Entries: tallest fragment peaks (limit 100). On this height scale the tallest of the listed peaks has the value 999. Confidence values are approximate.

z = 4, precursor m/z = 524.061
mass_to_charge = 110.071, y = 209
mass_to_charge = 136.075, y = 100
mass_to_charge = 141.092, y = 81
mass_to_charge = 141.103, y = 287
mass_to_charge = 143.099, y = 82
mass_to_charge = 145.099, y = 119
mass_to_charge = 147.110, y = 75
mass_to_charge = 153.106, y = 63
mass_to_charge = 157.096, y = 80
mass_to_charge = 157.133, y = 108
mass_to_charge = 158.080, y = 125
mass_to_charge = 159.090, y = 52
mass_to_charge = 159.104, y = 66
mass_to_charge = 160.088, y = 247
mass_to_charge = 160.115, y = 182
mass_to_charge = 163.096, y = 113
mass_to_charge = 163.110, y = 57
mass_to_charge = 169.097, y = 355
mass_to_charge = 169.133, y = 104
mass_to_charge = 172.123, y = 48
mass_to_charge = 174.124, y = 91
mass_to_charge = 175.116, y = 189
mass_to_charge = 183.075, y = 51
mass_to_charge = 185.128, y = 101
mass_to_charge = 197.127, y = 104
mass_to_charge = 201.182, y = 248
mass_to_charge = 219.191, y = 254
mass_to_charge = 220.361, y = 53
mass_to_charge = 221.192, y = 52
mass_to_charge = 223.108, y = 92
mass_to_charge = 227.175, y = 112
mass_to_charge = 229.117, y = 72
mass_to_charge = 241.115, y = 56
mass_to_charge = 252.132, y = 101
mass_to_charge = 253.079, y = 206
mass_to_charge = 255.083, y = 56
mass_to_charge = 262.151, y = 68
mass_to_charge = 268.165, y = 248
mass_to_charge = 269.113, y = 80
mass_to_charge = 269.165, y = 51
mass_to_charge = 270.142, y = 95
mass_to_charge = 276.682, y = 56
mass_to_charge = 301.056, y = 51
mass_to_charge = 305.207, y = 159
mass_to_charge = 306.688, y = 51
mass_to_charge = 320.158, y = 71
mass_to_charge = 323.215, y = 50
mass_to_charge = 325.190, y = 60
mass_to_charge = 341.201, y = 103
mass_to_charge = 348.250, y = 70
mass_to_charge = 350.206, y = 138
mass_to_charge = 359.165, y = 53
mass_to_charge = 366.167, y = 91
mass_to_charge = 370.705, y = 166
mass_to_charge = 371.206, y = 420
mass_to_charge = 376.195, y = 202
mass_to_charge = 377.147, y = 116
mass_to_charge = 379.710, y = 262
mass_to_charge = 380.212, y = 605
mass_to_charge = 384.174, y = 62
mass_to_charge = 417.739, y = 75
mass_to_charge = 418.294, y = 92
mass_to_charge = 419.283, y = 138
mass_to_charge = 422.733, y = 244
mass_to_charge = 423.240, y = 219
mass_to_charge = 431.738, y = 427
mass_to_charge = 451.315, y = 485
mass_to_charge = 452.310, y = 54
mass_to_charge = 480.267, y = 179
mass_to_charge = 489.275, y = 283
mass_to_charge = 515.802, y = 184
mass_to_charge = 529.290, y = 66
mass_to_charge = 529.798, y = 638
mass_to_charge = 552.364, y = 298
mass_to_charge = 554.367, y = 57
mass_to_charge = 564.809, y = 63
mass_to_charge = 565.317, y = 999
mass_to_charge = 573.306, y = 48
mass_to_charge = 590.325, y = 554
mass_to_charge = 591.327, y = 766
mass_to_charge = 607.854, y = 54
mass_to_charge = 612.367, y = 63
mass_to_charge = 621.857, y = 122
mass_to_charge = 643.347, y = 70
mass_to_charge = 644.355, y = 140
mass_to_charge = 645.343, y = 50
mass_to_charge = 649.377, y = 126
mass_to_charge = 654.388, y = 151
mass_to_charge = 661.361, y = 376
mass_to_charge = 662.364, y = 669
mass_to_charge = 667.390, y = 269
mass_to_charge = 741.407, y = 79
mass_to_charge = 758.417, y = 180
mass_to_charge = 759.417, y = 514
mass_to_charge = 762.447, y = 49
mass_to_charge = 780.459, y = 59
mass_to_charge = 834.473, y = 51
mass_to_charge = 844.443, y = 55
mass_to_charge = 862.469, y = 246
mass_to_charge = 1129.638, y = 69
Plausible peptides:
#1 [+304.2054]-IGHSYPVAIALDTK[+304.2054], 99%
Modified residues: an iTRAQ 8-plex tag on the N-terminus and an iTRAQ 8-plex tag on K14
Molecular formula: C82[13C]14H157N23[15N]2O26
Calculated monoisotopic mass: 2092.2142 Da
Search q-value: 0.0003
Measured neutral mass: 2092.215 Da
Order not fixed by the main ion series: G2-H3, A10-L11
Peak labels: imm(H) 110.071, imm(Y) 136.075, int PVA 268.165, y2²⁺ 276.682, b3²⁺ 306.688, y3-H2O²⁺ 325.190, b4-H2O²⁺ 341.201, b4²⁺ 350.206, b1 418.294, b5-H2O²⁺ 422.733, b5²⁺ 431.738, y1 451.315, b6²⁺ 480.267, b7²⁺ 529.798, y2 552.364, b8²⁺ 565.317, b3 612.367, b9²⁺ 621.857, y3-H2O 649.377, y3 667.390, a5 834.473, b5 862.469, b8 1129.638

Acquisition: Sampled organism(s): Penaeus vannamei. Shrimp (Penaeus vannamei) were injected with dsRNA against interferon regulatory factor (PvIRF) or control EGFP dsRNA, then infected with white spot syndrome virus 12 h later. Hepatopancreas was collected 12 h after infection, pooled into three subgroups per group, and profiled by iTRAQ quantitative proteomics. Recorded for this sample: material: hepatopancreas; treatment: white spot syndrome virus infection; time: 12 h post infection. Cleavage enzyme: trypsin. For these measurements the instrument was Q Exactive HF.